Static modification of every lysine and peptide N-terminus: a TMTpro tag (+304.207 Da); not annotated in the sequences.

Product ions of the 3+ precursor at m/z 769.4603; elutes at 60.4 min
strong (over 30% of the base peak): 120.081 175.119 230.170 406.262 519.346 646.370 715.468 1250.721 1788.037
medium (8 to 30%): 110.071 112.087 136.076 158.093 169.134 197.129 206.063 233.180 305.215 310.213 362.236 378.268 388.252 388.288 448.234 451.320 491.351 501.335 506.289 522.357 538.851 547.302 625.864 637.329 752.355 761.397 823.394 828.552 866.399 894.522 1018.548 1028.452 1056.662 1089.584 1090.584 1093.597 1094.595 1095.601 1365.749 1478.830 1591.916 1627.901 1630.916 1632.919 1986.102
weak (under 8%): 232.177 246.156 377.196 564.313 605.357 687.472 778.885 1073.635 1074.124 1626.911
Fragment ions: y1 (175.119), y2 (246.156), y3 (377.196), y4 (448.234), y5 (547.302), y6 (646.370), y7 (761.397), y9 (1250.721), y9 2+ (625.864), y10 (1365.749), y11 (1478.830), y12 (1591.916), y14 (1788.037), y14 2+ (894.522), b1 (406.262), b2 (519.346), b4 (715.468), b5 (828.552), b7 (1056.662), y1-NH3 (158.093), b2-H2O (501.335), a1 (378.268), a2 (491.351), a4 (687.472), internal-PV-CO (169.134), internal-PV (197.129), internal-IPV (310.213), internal-DGK (605.357), imm. R-NH3 (112.087), intact tag (305.215)
Leading candidate: TIPVILDGKDVVAMAR
How sure: secure, 99%
Could also be: none in contention
Modified residues: only the fixed ones
Theoretical neutral mass: 2305.3689 Da
Share of listed intensity explained: 61%
Bonds covered: 13 of 15
From protein: ATP-dependent RNA helicase DDX54 (DDX54, Q8TDD1)
Position in protein: 126-141
Order not fixed by the main ion series: P3-V4, G8-K9

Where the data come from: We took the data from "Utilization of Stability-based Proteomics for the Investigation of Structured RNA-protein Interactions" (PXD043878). The sample was taken from Homo sapiens. Sample conditions: strain: LNCaP; material: nuclear lysate. The proteins were cleaved with trypsin. Instrument: Orbitrap Exploris 480, HCD.